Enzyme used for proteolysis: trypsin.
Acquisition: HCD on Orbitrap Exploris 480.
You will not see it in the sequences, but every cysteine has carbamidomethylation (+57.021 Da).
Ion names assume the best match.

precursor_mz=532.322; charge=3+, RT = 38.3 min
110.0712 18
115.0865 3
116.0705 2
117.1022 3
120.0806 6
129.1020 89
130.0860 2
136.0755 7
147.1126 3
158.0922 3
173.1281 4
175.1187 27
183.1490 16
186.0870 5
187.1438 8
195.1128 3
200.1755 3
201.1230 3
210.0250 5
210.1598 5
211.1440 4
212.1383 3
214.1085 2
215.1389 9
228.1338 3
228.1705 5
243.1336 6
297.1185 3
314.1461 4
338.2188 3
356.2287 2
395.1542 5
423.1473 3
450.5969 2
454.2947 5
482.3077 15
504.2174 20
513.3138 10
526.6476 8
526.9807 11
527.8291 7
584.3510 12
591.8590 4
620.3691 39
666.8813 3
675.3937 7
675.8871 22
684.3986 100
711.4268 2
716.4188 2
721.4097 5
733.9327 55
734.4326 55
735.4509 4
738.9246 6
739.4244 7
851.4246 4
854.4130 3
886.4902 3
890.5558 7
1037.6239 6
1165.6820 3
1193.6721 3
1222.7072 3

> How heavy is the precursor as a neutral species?
Applying (m/z − 1.00728) × 3 yields 1593.944 Da.

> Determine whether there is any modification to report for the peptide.
None to report.

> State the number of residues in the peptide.
It contains 14 residues.

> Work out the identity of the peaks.
y1 +R (175.1187), y4 +PPL (482.3077), y8 2+ (454.2947), y9 2+ +F (527.8291), y10 2+ +Q (591.8590), y11 2+ +G (620.3691), y12 2+ +Q (684.3986), y13 2+ +V (733.9327), b2 +KV (228.1705), b3 +Q (356.2287), y1-NH3 (158.0922), y8-NH3 (890.5558), y9-NH3 (1037.6239), y10-NH3 (1165.6820), y11-NH3 (1222.7072), y12-NH3 2+ (675.8871), b2-H2O (210.1598), b2-NH3 (211.1440), b3-H2O (338.2188), b11-NH3 (1193.6721), a2 (200.1755), prec-NH3 3+ (526.6476), internal-QG (186.0870), internal-PP (195.1128), internal-VQ (228.1338), internal-QGQ (314.1461), imm. F (120.0806), prec-NH3 3+ isotope (526.9807), y13 2+ isotope (734.4326)

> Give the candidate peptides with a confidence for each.
#1 KVQGQFGVIRPPLR [99%]

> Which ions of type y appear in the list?
y1, y4, y8, y9, y10, y11, y12 and y13.

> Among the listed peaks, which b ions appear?
b2 and b3.

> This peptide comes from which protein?
Cruciferin CRU4 (CRU4, P33522, Brassica napus), residues 250 to 263; the same sequence is also encoded elsewhere (other genes: 5).